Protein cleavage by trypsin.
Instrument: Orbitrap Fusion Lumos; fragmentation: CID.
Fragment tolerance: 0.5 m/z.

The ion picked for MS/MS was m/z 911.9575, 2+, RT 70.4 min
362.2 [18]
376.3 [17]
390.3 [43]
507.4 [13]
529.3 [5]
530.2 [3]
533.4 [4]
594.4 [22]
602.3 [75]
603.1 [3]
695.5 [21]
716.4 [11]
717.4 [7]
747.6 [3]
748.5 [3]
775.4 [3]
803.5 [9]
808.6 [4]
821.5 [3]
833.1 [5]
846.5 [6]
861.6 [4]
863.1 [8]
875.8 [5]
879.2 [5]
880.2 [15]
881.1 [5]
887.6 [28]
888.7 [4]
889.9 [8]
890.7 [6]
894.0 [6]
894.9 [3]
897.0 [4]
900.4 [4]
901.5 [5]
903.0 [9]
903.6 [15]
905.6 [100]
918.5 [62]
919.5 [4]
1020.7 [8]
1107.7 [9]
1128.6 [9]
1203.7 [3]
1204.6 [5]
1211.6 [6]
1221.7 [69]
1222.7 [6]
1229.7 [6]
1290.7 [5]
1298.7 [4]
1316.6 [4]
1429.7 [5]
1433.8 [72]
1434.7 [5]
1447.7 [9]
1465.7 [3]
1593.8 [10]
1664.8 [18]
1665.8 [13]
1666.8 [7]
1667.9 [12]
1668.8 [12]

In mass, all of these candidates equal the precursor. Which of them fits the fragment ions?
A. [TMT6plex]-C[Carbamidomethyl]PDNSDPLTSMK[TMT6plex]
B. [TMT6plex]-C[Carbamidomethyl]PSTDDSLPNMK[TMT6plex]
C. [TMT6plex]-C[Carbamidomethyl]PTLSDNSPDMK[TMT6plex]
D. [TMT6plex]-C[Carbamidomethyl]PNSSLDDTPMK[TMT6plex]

Choose A, [TMT6plex]-C[Carbamidomethyl]PDNSDPLTSMK[TMT6plex]. The b and y ions that match come to 20 for A, 9 for B, 8 for C and 10 for D.

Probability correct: 99%
Annotated peaks:
362.2: a1
376.3: y1
390.3: b1
507.4: y2
594.4: y3
602.3: b3
603.1: b3 13C
695.5: y4
716.4: b4
775.4: a5
803.5: b5
808.6: y5
887.6: y6-H2O
888.7: y6-H2O 13C
900.4: b6-H2O
901.5: b6-NH3
903.0: parent-H2O(2+)
905.6: y6
918.5: b6
919.5: b6 13C
1020.7: y7
1107.7: y8
1128.6: b8
1203.7: y9-H2O
1204.6: y9-NH3
1211.6: b9-H2O
1221.7: y9
1222.7: y9 13C
1229.7: b9
1298.7: b10-H2O
1316.6: b10
1429.7: b11-H2O
1433.8: y11
1434.7: y11 13C
1447.7: b11